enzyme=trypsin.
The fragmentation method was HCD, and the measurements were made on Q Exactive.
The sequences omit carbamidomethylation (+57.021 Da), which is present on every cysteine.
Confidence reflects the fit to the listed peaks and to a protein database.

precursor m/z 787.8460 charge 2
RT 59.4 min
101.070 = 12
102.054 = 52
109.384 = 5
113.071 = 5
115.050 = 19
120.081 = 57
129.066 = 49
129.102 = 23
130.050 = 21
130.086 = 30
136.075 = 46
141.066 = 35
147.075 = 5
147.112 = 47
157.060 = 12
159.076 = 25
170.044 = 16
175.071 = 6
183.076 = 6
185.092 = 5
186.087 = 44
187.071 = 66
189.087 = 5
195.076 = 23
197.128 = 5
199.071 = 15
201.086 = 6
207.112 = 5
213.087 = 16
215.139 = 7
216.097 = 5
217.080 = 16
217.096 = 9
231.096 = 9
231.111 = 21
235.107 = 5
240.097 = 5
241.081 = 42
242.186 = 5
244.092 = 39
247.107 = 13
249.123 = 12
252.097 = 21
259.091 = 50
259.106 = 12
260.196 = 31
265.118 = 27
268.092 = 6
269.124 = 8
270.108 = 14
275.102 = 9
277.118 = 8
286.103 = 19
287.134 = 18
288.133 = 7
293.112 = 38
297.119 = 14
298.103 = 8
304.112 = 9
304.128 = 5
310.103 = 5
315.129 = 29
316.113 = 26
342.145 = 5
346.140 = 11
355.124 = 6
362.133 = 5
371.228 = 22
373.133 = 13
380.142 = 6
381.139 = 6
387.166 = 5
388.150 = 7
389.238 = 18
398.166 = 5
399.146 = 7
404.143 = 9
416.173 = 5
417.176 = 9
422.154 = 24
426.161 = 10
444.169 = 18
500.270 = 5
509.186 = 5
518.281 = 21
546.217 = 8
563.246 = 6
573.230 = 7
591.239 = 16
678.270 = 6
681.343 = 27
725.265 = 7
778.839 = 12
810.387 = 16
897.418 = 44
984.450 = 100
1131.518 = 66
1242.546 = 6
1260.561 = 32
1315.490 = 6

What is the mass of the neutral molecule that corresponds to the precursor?
1573.677 Da = 2 × (m/z − 1.00728).

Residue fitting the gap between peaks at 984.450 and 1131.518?
The difference is 147.068, which corresponds to phenylalanine (F), residue mass 147.068.

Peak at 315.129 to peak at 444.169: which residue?
Here the gap is 129.040, a match for glutamate (E) with its residue mass of 129.043.

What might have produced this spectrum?
AGGEEFSSEYEEIK
Reliability: confident, 99%
Also possible: none close

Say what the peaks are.
984.45	y8
187.07	int. GE
1131.52	y9
120.08	imm. F
102.05	imm. E
259.09	int. EE
129.07	b2
147.11	y1
136.08	imm. Y
897.42	y7
186.09	b3
241.08	int. EE-H2O
244.09	int. GGE
293.11	int. EY
1260.56	y10
260.20	y2
130.09	y1-NH3
315.13	b4
681.34	y5
265.12	int. EY-CO
316.11	int. GEE
159.08	int. GE-CO
422.15	int. EYE
129.10	y1-H2O
371.23	y3-H2O
518.28	y4
115.05	int. GG
286.10	int. SSE-H2O
287.13	a4
444.17	b5
389.24	y3
591.24	b6
217.08	int. SE
810.39	y6
199.07	int. SE-H2O
297.12	b4-H2O
373.13	int. GGEE
249.12	int. EF-CO
259.11	int. EF-H2O
101.07	a2
778.84	prec-H2O++
157.06	int. SS-H2O
426.16	b5-H2O
231.10	int. EE-CO
404.14	int. EYE-H2O
304.11	int. SSE
217.10	int. FS-H2O
275.10	int. EY-H2O
277.12	int. EF
298.10	int. GEE-H2O
573.23	b6-H2O
563.25	a6
1315.49	b12
1242.55	y10-H2O
380.14	int. SEY
678.27	b7
175.07	int. SS
207.11	int. FS-CO
147.08	int. SS-CO
509.19	int. SEYE
189.09	int. SE-CO
242.19	y2-H2O
235.11	int. FS
362.13	int. SEY-H2O
500.27	y4-H2O

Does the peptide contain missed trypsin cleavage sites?
No site was missed.

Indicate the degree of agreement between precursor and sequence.
Calc. m/z 787.8465, error -0.6 ppm.

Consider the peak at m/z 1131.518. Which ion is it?
The annotation at m/z 1131.518 is y9, which stands for the last 9 residues (FSSEYEEIK), charge 1+.

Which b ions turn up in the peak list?
b2, b3, b4, b5, b6, b7 and b12.